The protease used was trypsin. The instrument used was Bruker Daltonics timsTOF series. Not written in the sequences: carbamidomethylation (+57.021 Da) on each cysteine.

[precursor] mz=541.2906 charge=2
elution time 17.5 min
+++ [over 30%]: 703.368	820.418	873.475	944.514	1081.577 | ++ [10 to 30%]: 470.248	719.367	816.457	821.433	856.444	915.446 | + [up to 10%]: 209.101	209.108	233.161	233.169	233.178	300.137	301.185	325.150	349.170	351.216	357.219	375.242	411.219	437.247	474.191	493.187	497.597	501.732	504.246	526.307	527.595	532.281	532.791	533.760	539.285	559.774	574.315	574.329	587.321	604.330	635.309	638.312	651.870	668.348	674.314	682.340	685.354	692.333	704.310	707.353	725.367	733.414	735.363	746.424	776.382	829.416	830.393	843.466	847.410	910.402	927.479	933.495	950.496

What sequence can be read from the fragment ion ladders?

The precursor m/z of 541.2906 at charge 2+ translates to a neutral mass of 1080.567 Da.

Here is the y series, read from the C-terminus and starting from water plus a proton (19.018):
y(n) 375.242: +356.224 = a gap (residues unknown)
y(n) 574.329: +199.087 = a gap that fits A + Q (order open)
y(n) 703.368: +129.039 = E
y(n) 816.457: +113.089 = L/I
y(n) 873.475: +57.018 = G
y(n) 944.514: +71.039 = A
Subtracting the last y ion from MH+: 137.06 = H

Here is the b series, read from the N-terminus and starting from a proton (1.007):
b2 209.101: +208.094 = a gap that fits A + H (order open)
b(n) 707.353: +498.252 = a gap (residues unknown)
b(n) 820.418: +113.065 = L/I
Final b -> MH+ less water: 243.15 = a gap that fits R + S (order open)

Combined: HAGLE[199.087 Da]L[243.15 Da]. These steps give only the mass of each gap. Mass does not tell L from I, so L stands for either.

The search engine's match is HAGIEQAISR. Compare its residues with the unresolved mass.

Gap 199.087 -> QA (199.096)
Gap 243.15 -> SR (243.133)
The peptide's calculated mass is 1080.568 Da.

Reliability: secure
Ion assignments:
375.242 → y3
574.329 → y5
703.368 → y6
816.457 → y7
873.475 → y8
437.247 → y8^2+
944.514 → y9
209.101 → b2
707.353 → b7
820.418 → b8
357.219 → y3-H2O
685.354 → y6-H2O
856.444 → y8-NH3
927.479 → y9-NH3
532.281 → parent-H2O^2+
1081.577 → parent